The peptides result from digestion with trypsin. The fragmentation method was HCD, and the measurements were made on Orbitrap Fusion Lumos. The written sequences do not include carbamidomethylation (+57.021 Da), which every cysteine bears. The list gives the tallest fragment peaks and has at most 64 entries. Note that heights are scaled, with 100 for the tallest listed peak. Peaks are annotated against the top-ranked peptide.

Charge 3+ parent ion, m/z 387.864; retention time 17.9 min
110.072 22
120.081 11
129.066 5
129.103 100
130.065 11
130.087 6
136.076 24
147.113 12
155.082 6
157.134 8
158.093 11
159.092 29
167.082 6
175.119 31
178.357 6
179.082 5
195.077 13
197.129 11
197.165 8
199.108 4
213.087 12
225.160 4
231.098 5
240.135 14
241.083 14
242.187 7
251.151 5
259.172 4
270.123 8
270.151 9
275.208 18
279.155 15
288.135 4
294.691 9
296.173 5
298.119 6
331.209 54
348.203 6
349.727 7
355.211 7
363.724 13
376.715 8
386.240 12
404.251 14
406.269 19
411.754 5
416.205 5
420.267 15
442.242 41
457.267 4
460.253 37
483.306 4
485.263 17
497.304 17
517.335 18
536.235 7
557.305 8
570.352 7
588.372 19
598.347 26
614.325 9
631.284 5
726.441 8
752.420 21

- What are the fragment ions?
  147.113  y1
275.208  y2
404.251  y3
517.335  y4
259.172  y4(2+)
588.372  y5
294.691  y5(2+)
129.103  y1-H2O
130.087  y1-NH3
386.240  y3-H2O
241.083  b2-H2O
231.098  a2
159.092  imm W

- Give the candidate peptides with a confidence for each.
  EEEWALEKK (99%)
Further peaks fit a co-eluting peptide: KLPIHHIPGPEGVR (4+, m/z 388.23): y1 175.119, b2 242.187, y3 331.209, y4 460.253, y5 557.305, y6 614.325, b6 726.441